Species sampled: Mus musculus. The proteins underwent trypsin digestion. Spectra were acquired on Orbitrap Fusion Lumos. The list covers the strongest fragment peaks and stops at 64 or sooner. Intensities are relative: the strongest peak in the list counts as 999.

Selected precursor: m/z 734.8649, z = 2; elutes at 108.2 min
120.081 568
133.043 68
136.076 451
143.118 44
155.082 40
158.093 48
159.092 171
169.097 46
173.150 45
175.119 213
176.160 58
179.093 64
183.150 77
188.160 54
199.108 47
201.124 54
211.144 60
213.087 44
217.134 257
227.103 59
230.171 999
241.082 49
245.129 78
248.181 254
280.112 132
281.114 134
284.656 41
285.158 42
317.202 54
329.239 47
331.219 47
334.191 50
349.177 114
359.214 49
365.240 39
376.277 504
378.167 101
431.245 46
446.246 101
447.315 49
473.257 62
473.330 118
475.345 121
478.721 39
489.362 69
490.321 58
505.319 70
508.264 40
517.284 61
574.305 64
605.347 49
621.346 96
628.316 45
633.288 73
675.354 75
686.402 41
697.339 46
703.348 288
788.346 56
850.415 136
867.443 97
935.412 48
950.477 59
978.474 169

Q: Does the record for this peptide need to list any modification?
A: Yes, it is modified: a TMT 6/10/11-plex tag on the N-terminus.

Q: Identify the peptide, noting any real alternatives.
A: (tmt)-SEAGEFQLPFD [0.99]

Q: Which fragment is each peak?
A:
120.081: imm F
230.171: intact tag
281.114: y2
317.202: b1
378.167: y3
446.246: b2
517.284: b3
574.305: b4
675.354: a5
703.348: b5
850.415: b6
935.412: y8-NH3
950.477: a7
978.474: b7

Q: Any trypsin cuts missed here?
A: No site was missed.